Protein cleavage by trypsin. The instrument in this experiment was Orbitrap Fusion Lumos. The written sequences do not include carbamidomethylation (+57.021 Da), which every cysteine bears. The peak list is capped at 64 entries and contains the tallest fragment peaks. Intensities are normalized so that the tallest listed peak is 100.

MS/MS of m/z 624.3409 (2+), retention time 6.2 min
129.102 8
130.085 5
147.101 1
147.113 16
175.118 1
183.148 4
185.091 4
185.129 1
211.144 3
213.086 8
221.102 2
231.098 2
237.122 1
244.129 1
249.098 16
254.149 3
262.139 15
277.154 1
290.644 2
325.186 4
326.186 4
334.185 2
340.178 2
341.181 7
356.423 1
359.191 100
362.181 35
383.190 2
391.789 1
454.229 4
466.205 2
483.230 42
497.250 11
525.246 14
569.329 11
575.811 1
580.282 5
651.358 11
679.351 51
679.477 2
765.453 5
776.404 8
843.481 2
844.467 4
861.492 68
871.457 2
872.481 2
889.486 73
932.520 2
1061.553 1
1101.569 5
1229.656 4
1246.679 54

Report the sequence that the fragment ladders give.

The precursor appears at m/z 624.3409 with charge 2+; its neutral mass is 1246.667 Da.

Stepping through the y ions from the C-terminus, beginning from water plus a proton (19.018):
y1 147.113: +128.095 = K
y2 262.139: +115.026 = D
y3 359.191: +97.052 = P
y5 569.329: +210.138 = a gap that fits L/I + P (order open)
y7 765.453: +196.124 = a gap that fits P + V (order open)
Final y -> MH+: 482.22 = an open gap

b series | from N-terminus | start H+ (1.007):
b? 483.230: +482.223 = an open gap
b? 580.282: +97.052 = P
b? 679.351: +99.069 = V
b? 776.404: +97.053 = P
b? 889.486: +113.082 = L/I
b? 1101.569: +212.083 = a gap that fits D + P (order open)
End of the b ladder to MH+ - H2O: 128.09 = K

Partial sequence: <482.223>PVPLPDK. Any L could be I.

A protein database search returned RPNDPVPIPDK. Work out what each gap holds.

482.223 = RPND (calculated 482.224)
The peptide's calculated mass is 1246.667 Da.

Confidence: near certain
Peak assignments:
* 129.102 = y1-H2O
* 130.085 = y1-NH3
* 147.113 = y1
* 183.148 = int PI-CO
* 185.091 = int DP-CO
* 211.144 = int PI
* 213.086 = int DP
* 244.129 = y2-H2O
* 262.139 = y2
* 290.644 = b5++
* 326.186 = y6-NH3++
* 340.178 = b6++
* 341.181 = y3-H2O
* 359.191 = y3
* 466.205 = b4-NH3
* 483.230 = b4
* 569.329 = y5
* 580.282 = b5
* 651.358 = a6
* 679.351 = b6
* 765.453 = y7
* 776.404 = b7
* 861.492 = a8
* 889.486 = b8
* 1101.569 = b10